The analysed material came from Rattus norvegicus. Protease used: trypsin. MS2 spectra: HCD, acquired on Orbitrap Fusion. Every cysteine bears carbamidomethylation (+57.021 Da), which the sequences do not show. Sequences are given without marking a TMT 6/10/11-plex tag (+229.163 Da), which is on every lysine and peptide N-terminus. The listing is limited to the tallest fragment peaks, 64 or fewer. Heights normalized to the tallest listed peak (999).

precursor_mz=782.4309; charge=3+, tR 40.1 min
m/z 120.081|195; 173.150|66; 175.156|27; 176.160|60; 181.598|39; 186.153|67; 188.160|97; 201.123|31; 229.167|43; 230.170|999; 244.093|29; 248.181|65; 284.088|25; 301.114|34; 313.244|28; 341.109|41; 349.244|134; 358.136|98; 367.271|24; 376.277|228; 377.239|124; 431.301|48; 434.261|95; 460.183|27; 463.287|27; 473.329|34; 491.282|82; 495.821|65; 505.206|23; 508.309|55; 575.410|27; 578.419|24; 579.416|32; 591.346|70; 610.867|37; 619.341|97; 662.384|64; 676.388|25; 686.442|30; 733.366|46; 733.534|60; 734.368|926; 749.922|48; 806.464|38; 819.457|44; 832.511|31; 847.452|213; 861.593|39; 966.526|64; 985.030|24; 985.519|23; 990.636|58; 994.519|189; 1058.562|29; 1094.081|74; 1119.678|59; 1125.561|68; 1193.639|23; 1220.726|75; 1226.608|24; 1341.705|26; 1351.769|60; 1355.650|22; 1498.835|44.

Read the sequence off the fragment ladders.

The neutral mass calculated from the precursor m/z 782.4309 and charge 3+ is 2344.271 Da.

With water plus a proton (19.018) as the starting point, the y ladder from the C-terminus reads:
y1 376.277: +357.259 = K(+229.16)
y2 733.534: +357.257 = K(+229.16)
y3 861.593: +128.059 = Q
y4 990.636: +129.043 = E
y5 1119.678: +129.042 = E
y6 1220.726: +101.048 = T
y7 1351.769: +131.043 = M
y8 1498.835: +147.066 = F
Step from the final y ion to the whole peptide (MH+): 846.44 = a gap, left open

b series from the N-terminal end, starting value H+ (1.007):
b1 377.239: +376.232 = F with the terminal +229.16
b2 434.261: +57.022 = G
b3 491.282: +57.021 = G
b4 619.341: +128.059 = Q
b5 734.368: +115.027 = D
b6 847.452: +113.084 = L/I
b7 994.519: +147.067 = F
b8 1125.561: +131.042 = M
b9 1226.608: +101.047 = T
b10 1355.650: +129.042 = E

The match is the peptide FGGQDIFMTEEQKK. Its calculated mass is 2344.271 Da. The mass differences alone cannot distinguish L from I.

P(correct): 0.99
Ions assigned:
  230.170 whole tag
  734.368 b5
  376.277 y1
  847.452 b6
  120.081 immonium F
  994.519 b7
  349.244 a1
  377.239 b1
  358.136 internal GGQD
  619.341 b4
  434.261 b2
  491.282 b3
  1220.726 y6
  591.346 a4
  1125.561 b8
  495.821 y4^2
  966.526 a7
  733.534 y2
  1351.769 y7
  1119.678 y5
  990.636 y4
  749.922 y8^2
  431.301 y3^2
  1498.835 y8
  819.457 a6
  861.593 y3
  806.464 y9^2
  610.867 y6^2
  301.114 internal GQD
  244.093 internal QD
  463.287 a3
  676.388 y7^2
  367.271 y2^2
  985.030 y13^2
  1226.608 b9
  985.519 b13^2
  1355.650 b10